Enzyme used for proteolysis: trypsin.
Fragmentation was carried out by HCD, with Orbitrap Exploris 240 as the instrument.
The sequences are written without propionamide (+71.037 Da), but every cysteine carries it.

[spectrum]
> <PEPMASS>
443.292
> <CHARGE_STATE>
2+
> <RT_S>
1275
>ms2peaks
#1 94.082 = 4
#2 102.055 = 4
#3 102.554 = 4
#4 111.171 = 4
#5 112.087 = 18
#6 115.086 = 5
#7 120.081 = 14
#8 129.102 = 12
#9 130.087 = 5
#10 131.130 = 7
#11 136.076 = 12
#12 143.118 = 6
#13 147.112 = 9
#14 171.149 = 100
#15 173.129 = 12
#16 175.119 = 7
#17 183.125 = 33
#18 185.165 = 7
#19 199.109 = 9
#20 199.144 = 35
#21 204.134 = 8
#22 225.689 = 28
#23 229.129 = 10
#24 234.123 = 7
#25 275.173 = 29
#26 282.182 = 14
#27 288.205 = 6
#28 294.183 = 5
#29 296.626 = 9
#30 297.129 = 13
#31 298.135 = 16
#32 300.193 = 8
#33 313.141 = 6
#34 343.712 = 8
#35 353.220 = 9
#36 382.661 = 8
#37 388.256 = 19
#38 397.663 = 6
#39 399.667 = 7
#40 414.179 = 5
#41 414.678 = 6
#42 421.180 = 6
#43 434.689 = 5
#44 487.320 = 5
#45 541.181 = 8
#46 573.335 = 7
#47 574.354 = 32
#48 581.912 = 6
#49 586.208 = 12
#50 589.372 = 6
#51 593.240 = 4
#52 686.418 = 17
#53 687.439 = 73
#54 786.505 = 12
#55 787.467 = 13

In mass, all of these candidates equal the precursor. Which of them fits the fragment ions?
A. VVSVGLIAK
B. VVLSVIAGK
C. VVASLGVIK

Chosen: B (VVLSVIAGK). b and y ions matched to peaks: 4 for A, 9 for B and 4 for C.

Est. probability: 0.99
Annotation: 171.149 [a(2)], 687.439 [y(7)], 199.144 [b(2)], 574.354 [y(6)], 275.173 [y(3)], 388.256 [y(4)], 282.182 [int. VLS-H2O], 129.102 [y(1)-H2O], 786.505 [y(8)], 147.112 [y(1)], 204.134 [y(2)], 300.193 [int. VLS], 130.087 [y(1)-NH3], 487.320 [y(5)]